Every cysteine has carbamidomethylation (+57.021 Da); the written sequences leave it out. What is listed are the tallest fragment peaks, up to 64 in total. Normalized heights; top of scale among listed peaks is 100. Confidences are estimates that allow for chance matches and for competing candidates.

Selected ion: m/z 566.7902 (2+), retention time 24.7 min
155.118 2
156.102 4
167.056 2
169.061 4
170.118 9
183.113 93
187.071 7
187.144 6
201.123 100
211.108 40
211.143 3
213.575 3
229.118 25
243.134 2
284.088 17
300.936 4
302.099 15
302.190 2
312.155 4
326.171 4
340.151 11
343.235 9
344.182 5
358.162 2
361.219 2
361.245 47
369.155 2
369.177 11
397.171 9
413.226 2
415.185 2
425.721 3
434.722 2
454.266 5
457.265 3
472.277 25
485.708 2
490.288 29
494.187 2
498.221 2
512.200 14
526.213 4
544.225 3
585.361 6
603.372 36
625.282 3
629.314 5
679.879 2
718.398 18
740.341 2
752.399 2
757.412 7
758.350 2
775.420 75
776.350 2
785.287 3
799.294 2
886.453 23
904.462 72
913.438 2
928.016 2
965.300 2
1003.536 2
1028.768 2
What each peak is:
361.245 → y2
490.288 → y3
603.372 → y4
302.190 → y4++
718.398 → y5
775.420 → y6
904.462 → y7
1003.536 → y8
229.118 → b2
358.162 → b3
415.185 → b4
343.235 → y2-H2O
472.277 → y3-H2O
585.361 → y4-H2O
757.412 → y6-H2O
886.453 → y7-H2O
211.108 → b2-H2O
340.151 → b3-H2O
397.171 → b4-H2O
512.200 → b5-H2O
625.282 → b6-H2O
201.123 → a2
169.061 → EG-H2O internal
187.071 → EG internal
243.134 → LE internal
284.088 → EGD-H2O internal
302.099 → EGD internal
326.171 → EK(hib)-H2O internal
344.182 → EK(hib) internal
457.265 → LEK(hib) internal
Ranked matches: {"EVEGDLEK(hib)K": "high, 85%", "EVEGDLEKK(hib)": "very low, 5%"}
Modified residues: hydroxyisobutyrylation on K8
Chemical formula: C48H81N11O20
Calculated mass: 1131.5659 Da
Explained intensity: 76%
Bonds covered: 7 of 8
Observed mass: 1131.566 Da
Order not shown by the fragments: K8-K9

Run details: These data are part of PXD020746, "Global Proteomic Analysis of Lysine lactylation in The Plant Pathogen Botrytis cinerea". Mycelia grown in YEPD, lysed in urea buffer, TCA/acetone precipitated, trypsin digested, high-pH reverse-phase fractionated, anti-lactyllysine immunoaffinity enriched; nanoLC C18 reversed-phase, Q Exactive Orbitrap data-dependent MS/MS. Recorded for this sample: organism: Botrytis cinerea; strain: B05.10; material: mycelium; genotype: wild type; medium: YEPD; extract: anti-lactyllysine enriched tryptic peptides. Digest: trypsin. The instrument was Q Exactive HF, and the fragmentation method was HCD.